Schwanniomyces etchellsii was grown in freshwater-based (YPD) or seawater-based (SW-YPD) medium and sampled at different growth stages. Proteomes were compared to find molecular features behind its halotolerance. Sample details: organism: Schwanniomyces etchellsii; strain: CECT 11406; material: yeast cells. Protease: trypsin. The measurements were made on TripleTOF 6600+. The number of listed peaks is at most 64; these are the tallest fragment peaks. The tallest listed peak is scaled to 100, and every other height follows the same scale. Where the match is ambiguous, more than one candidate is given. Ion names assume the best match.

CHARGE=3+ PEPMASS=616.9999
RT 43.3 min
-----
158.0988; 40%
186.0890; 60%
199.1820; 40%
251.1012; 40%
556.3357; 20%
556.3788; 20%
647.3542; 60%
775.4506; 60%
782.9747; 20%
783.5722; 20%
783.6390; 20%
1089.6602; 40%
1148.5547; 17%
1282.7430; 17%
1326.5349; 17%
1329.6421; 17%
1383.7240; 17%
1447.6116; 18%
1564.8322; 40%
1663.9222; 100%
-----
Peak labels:
647.35	y5
775.45	y6 +K
1564.83	y13
1663.92	y14 +V
186.09	b2 +NA
Candidate sequences:
- NAVDDFVSILKPFIDR | 90%
Modifications: none | Monoisotopic mass: 1847.9781 Da | Error: -0.2 ppm | Explained intensity: 47% | Bond coverage: 4 of 15 | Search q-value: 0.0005 | Order taken from the database: N1-A2, D4-L10, P12-R16